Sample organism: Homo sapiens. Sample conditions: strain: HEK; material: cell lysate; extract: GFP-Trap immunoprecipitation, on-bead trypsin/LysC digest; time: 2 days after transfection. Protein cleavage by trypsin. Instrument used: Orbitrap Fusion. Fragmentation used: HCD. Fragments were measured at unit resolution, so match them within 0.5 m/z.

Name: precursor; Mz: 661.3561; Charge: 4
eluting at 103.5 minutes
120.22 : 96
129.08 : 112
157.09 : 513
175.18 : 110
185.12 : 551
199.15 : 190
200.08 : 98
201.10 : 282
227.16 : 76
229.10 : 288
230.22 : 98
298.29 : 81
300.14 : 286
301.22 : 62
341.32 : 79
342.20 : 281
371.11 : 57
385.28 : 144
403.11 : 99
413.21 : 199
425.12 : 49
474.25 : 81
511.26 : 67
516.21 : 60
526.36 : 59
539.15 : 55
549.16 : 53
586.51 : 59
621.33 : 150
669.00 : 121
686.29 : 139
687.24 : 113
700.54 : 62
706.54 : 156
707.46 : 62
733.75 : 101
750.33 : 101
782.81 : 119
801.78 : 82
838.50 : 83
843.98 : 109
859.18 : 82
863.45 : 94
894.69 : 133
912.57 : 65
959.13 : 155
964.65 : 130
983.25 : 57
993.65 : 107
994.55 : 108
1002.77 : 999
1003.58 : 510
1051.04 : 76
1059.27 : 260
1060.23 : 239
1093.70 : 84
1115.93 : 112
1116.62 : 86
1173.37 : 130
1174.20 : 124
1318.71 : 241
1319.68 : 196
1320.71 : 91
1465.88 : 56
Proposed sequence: IALDLISEANHFPKETLEFWLR - 99%
Modifications: none; Calculated monoisotopic mass: 2641.3904 Da; Precursor error: +1.8 ppm; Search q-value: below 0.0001; Protein: Protein arginine N-methyltransferase 9 (PRMT9, Q6P2P2); Protein positions: 617-638; Precursor neutral mass: 2641.395 Da
Fragment assignments: y(1)+ 175.18 | y(3)+ 474.25 | y(4)+ 621.33 | y(5)+ 750.33 | y(6)+ 863.45 | y(7)+ 964.65 | y(8)+ 1093.70 | y(10)+ 1318.71 | y(11)+ 1465.88 | y(11)++ 733.75 | y(12)++ 801.78 | y(13)++ 859.18 | y(14)++ 894.69 | y(15)++ 959.13 | y(16)++ 1002.77 | y(17)++ 1059.27 | y(17)+++ 706.54 | y(18)++ 1115.93 | y(19)++ 1173.37 | y(21)+++ 843.98 | b(2)+ 185.12 | b(3)+ 298.29 | b(4)+ 413.21 | b(5)+ 526.36 | y(16)-H2O++ 993.65 | a(4)+ 385.28 | a(2)+ or y(1)-H2O+ 157.09 | y(16)+++ or b(18)-H2O+++ 669.00 | imm. F 120.22 | y(10)+ iso1 1319.68